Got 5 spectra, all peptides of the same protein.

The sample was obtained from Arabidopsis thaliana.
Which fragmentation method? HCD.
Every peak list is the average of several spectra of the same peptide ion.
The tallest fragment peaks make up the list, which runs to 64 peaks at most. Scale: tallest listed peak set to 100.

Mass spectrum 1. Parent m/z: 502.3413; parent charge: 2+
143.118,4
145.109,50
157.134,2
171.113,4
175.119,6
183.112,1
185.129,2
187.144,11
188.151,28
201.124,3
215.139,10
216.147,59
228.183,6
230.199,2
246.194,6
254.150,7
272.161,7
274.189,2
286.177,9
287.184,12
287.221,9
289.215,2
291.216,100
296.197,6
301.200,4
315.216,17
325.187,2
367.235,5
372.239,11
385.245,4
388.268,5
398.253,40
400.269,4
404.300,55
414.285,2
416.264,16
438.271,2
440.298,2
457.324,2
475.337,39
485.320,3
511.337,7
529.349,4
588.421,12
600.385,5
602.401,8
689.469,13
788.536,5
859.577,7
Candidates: {"[+144.1021]-AVTIALK[+144.1021]": "99%"}
Assigned peaks: 145.11 (whole tag); 157.13 (int. IA-CO); 183.11 (int. VT-H2O); 185.13 (int. IA); 187.14 (int. TI-CO); 188.15 (a1); 201.12 (int. VT); 215.14 (int. TI); 216.15 (b1); 274.19 (y1-NH3); 286.18 (int. TIA); 287.22 (a2); 291.22 (y1); 315.22 (b2); 385.25 (int. VTIA); 388.27 (a3); 398.25 (b3-H2O); 404.30 (y2); 416.26 (b3); 457.32 (y3-H2O); 475.34 (y3); 511.34 (b4-H2O); 529.35 (b4); 588.42 (y4); 600.39 (b5); 689.47 (y5); 788.54 (y6)

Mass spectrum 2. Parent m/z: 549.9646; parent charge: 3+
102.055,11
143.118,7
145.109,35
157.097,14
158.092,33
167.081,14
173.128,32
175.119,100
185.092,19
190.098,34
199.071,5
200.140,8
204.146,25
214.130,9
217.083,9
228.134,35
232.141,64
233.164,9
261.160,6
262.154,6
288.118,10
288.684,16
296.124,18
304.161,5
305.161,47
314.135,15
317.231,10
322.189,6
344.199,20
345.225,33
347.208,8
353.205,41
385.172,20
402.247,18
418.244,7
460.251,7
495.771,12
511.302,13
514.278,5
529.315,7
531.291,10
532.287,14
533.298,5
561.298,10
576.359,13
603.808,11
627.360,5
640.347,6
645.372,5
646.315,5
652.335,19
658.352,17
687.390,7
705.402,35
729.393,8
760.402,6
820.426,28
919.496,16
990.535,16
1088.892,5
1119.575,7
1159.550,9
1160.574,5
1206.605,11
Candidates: {"[+144.1021]-SLPSEAVDEK[+144.1021]ER": "99%"}
Assigned peaks: 102.06 (imm. E); 145.11 (whole tag); 157.10 (int. PS-CO); 158.09 (y1-NH3); 167.08 (int. PS-H2O); 175.12 (y1); 185.09 (int. PS); 199.07 (int. SE-H2O); 204.15 (a1); 217.08 (int. SE); 232.14 (b1); 288.12 (int. SEA); 288.68 (y3^2+); 296.12 (int. PSE-H2O); 304.16 (y2); 314.14 (int. PSE); 317.23 (a2); 344.20 (y4-H2O^2+); 345.23 (b2); 353.21 (y4^2+); 385.17 (int. PSEA); 402.25 (int. EK[+144.1021]); 460.25 (y6^2+); 495.77 (y7^2+); 511.30 (b4-H2O); 529.32 (b4); 531.29 (int. EK[+144.1021]E); 576.36 (y3); 603.81 (y9^2+); 640.35 (b5-H2O); 646.32 (int. DEK[+144.1021]E); 652.34 (y10^2+); 658.35 (b5); 687.39 (y4-H2O); 705.40 (y4); 729.39 (b6); 820.43 (y5); 919.50 (y6); 990.54 (y7); 1119.58 (y8); 1206.61 (y9)

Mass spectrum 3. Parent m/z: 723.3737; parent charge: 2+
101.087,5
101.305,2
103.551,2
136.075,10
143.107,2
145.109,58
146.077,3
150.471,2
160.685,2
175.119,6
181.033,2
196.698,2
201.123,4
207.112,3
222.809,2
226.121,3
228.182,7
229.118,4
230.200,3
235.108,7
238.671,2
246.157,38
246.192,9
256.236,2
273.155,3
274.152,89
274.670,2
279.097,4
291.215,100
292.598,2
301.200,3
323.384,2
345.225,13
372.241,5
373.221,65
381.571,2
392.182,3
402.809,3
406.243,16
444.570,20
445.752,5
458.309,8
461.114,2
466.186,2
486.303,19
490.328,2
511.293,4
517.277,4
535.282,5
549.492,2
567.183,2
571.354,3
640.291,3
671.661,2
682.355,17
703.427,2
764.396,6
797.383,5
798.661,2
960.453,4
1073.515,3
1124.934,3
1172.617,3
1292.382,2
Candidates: {"[+144.1021]-EVLYDFEDK[+144.1021]": "99%"}
Assigned peaks: 136.08 (imm. Y); 145.11 (whole tag); 246.16 (a1); 274.15 (b1); 279.10 (int. YD); 291.22 (y1); 345.23 (a2); 373.22 (b2); 392.18 (int. LYD); 406.24 (y2); 458.31 (a3); 486.30 (b3); 517.28 (y3-H2O); 535.28 (y3); 682.36 (y4); 764.40 (b5); 797.38 (y5); 960.45 (y6)

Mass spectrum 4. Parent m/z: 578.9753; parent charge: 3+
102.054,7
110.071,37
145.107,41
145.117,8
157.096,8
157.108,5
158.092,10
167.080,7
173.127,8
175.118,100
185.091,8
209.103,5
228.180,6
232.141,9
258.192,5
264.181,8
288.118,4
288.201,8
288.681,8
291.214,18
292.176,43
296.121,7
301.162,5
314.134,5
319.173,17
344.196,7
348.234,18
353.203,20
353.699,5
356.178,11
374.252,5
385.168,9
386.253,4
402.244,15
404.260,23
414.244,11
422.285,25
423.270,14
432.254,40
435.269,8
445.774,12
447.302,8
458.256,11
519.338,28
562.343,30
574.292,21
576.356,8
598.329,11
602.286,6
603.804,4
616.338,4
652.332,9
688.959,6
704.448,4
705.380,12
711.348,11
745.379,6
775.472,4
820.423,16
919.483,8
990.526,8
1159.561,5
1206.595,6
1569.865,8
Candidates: {"[+144.1021]-SSLPSEAVDEK[+144.1021]ER": "99%"}
Assigned peaks: 102.05 (imm. E); 145.11 (whole tag); 157.10 (int. PS-CO); 157.11 (y1-H2O); 158.09 (y1-NH3); 167.08 (int. PS-H2O); 175.12 (y1); 185.09 (int. PS); 232.14 (b1); 288.12 (int. SEA); 288.68 (y3^2+); 296.12 (int. PSE-H2O); 301.16 (b2-H2O); 314.13 (int. PSE); 319.17 (b2); 344.20 (y4-H2O^2+); 353.20 (y4^2+); 353.70 (y4^2+ iso1); 374.25 (int. EK[+144.1021]-CO); 385.17 (int. PSEA); 402.24 (int. EK[+144.1021]); 404.26 (a3); 414.24 (b3-H2O); 432.25 (b3); 576.36 (y3); 598.33 (b5-H2O); 603.80 (y9^2+); 616.34 (b5); 652.33 (y10^2+); 745.38 (b6); 820.42 (y5); 919.48 (y6); 990.53 (y7); 1159.56 (b10); 1206.60 (y9)

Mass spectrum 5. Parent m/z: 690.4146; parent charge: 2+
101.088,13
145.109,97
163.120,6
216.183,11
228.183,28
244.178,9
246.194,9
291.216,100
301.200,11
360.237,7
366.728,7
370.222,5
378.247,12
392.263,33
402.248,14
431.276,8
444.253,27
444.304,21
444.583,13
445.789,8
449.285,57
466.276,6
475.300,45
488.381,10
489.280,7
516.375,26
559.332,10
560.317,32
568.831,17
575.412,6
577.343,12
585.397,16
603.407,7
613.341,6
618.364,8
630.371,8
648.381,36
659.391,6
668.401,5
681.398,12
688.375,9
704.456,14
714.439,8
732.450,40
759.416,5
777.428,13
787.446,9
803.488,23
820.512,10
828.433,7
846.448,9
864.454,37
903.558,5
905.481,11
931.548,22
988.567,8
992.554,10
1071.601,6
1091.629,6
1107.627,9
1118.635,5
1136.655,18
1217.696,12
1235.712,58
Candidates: {"[+144.1021]-VK[+144.1021]SEAQGTK[+144.1021]": "99%"}
Assigned peaks: 145.11 (whole tag); 216.18 (a1); 244.18 (b1); 291.22 (y1); 360.24 (int. K[+144.1021]S); 366.73 (b4^2+); 392.26 (y2); 402.25 (b5^2+); 431.28 (y3-H2O); 449.29 (y3); 466.28 (b6^2+); 488.38 (a2); 489.28 (int. K[+144.1021]SE); 516.38 (b2); 559.33 (y4-H2O); 560.32 (y4-NH3); 568.83 (y8^2+); 575.41 (a3); 577.34 (y4); 585.40 (b3-H2O); 603.41 (b3); 630.37 (y5-H2O); 648.38 (y5); 704.46 (a4); 714.44 (b4-H2O); 732.45 (b4); 759.42 (y6-H2O); 777.43 (y6); 803.49 (b5); 846.45 (y7-H2O); 864.45 (y7); 903.56 (a6); 931.55 (b6); 988.57 (b7); 1071.60 (b8-H2O); 1118.64 (y8-H2O); 1136.66 (y8)

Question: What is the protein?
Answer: Serine hydroxymethyltransferase 1, mitochondrial (SHM1, Q9SZJ5).

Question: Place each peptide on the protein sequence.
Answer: SSLPSEAVDEKER (30-42), SLPSEAVDEKER (31-42), EVLYDFEDK (311-319), AVTIALK (456-462), VKSEAQGTK (463-471).

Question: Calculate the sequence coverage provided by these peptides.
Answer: Residues covered: 38; residues in the protein: 517; coverage: 7%.